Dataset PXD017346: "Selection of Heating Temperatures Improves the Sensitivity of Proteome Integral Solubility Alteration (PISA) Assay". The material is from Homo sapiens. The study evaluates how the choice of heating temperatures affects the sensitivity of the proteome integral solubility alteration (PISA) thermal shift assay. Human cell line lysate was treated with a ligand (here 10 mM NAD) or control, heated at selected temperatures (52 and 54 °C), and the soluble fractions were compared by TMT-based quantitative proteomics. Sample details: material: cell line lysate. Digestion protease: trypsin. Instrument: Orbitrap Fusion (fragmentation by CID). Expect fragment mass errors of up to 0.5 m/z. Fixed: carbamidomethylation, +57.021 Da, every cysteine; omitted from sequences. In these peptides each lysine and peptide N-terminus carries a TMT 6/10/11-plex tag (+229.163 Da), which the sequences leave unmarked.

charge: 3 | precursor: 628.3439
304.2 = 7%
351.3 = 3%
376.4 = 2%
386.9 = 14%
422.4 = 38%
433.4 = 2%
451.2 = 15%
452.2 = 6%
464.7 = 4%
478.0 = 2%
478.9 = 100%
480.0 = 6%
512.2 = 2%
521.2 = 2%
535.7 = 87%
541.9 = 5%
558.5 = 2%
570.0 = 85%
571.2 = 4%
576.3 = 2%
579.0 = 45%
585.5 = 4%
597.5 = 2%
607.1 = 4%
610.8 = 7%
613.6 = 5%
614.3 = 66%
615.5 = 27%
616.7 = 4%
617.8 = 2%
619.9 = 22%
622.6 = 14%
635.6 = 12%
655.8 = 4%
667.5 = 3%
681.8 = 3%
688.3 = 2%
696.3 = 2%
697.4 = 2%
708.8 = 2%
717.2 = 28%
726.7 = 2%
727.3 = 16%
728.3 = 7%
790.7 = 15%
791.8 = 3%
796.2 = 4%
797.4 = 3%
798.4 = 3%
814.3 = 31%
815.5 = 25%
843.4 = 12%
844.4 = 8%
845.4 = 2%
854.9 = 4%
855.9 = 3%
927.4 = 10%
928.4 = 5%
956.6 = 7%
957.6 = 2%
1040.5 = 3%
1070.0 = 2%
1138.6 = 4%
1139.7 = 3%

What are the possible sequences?
SAELAAALLSIYM[Oxidation]ER (99%)

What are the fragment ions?
304.2,y_2
451.2,y_3
614.3,y_4
727.3,y_5
814.3,y_6
927.4,y_7
1040.5,y_8
386.9,b_6 2+
843.4,b_7
422.4,b_7 2+
956.6,b_8
478.9,b_8 2+
535.7,b_9 2+
579.0,b_10 2+
635.6,b_11 2+
717.2,b_12 2+
790.7,b_13 2+
854.9,b_14 2+
1138.6,b_10-H2O
570.0,b_10-H2O 2+
622.6,parent-H2O 3+
452.2,y_3 M+1
615.5,y_4 M+1
728.3,y_5 M+1
844.4,b_7 M+1
928.4,y_7 M+1
957.6,b_8 M+1
1139.7,b_10-H2O M+1

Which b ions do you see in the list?
b6, b7, b8, b9, b10, b11, b12, b13 and b14.